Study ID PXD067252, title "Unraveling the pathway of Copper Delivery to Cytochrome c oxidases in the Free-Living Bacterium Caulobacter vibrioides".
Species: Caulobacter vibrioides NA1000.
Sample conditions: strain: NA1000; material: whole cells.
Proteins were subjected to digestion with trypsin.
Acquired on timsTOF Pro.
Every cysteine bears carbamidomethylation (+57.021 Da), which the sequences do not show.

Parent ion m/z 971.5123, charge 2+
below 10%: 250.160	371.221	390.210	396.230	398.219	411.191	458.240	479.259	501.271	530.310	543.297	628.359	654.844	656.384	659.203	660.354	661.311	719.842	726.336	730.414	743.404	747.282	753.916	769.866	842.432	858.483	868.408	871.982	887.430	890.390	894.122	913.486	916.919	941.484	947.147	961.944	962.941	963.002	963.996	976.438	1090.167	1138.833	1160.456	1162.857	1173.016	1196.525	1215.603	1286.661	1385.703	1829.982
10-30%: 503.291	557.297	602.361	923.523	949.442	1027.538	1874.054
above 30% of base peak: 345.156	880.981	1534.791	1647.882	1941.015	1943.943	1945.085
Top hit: TGWIVVADANGQQVLNTR
ID confidence: 99%
Mods: none
Elemental formula: C84H136N26O27
Calculated mass: 1941.0068 Da
Backbone bonds with an ion: 13 of 17
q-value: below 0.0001
Measured neutral mass: 1941.010 Da
Labelled peaks:
b3	345.156
y3	390.210
b4	458.240
y4	503.291
y5	602.361
b6	656.384
y6	730.414
b8	842.432
y7	858.483
b9	913.486
parent-NH3++	963.002
b10	1027.538
y11	1215.603
y12	1286.661
y13	1385.703
b15-H2O	1534.791